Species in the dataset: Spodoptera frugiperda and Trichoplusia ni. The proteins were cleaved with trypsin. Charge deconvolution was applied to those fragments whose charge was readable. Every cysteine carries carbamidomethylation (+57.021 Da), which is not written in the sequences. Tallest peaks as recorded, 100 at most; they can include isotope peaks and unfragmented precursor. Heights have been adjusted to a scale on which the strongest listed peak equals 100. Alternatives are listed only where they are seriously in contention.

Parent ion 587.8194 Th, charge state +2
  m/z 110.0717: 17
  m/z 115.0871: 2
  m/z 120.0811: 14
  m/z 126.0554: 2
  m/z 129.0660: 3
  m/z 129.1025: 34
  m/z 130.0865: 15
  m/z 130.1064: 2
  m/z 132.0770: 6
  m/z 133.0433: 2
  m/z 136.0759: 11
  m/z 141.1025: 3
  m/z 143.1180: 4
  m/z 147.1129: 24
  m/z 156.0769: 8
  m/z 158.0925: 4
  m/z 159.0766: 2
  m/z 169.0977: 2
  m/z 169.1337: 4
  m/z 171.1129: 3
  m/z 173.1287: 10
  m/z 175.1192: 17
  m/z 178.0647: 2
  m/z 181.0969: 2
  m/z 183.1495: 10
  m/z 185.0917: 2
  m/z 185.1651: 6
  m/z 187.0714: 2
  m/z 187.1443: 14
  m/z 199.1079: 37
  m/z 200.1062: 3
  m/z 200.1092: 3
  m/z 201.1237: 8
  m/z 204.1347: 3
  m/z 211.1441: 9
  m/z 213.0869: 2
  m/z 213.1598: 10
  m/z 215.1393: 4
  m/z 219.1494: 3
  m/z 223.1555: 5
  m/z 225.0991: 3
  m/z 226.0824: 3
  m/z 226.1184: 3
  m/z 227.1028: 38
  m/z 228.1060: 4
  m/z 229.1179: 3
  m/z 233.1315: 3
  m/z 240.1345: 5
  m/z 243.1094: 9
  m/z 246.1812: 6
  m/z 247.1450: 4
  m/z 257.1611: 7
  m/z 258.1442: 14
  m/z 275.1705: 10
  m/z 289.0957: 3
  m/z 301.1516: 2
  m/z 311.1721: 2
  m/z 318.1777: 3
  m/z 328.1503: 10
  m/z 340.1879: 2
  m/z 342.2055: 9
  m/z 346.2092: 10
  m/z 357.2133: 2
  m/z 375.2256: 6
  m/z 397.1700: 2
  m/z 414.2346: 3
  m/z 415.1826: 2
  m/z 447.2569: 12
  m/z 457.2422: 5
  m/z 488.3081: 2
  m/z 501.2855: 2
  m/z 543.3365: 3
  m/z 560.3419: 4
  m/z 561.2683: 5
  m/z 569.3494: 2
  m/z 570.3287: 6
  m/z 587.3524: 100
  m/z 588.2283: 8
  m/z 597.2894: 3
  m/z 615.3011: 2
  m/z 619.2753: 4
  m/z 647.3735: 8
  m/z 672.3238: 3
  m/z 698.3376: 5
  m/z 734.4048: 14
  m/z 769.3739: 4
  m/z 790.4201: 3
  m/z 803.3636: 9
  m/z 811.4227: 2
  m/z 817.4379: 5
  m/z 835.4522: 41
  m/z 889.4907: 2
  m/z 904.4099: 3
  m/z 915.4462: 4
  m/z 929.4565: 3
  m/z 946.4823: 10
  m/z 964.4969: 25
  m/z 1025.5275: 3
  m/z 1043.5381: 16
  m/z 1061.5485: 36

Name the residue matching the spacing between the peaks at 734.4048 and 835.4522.
Difference 101.0474, in line with threonine (T) (residue mass 101.0477).

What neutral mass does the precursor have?
The neutral mass is 1173.624 Da, from (m/z − 1.00728) × 2.

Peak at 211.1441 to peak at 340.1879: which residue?
The two peaks differ by 129.0438; this matches glutamate (E), residue mass 129.0426.

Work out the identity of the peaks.
147.1129: y1+
275.1705: y2+
346.2092: y3+
447.2569: y4+
560.3419: y5+
647.3735: y6+
734.4048: y7+
835.4522: y8+
964.4969: y9+
1061.5485: y10+
211.1441: b2+
340.1879: b3+
615.3011: b6+
129.1025: y1-H2O+
130.0865: y1-NH3+
257.1611: y2-H2O+
258.1442: y2-NH3+
817.4379: y8-H2O+
946.4823: y9-H2O+
1043.5381: y10-H2O+
597.2894: b6-H2O+
811.4227: b8-H2O+
183.1495: a2+
301.1516: int. TAQ
328.1503: int. PET
414.2346: int. LTAQ
415.1826: int. PETS
130.1064: y1-H2O+ iso1

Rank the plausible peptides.
IPETSSLTAQK (99%)

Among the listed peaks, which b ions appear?
b2, b3 and b6.

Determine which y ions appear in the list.
y1, y2, y3, y4, y5, y6, y7, y8, y9 and y10.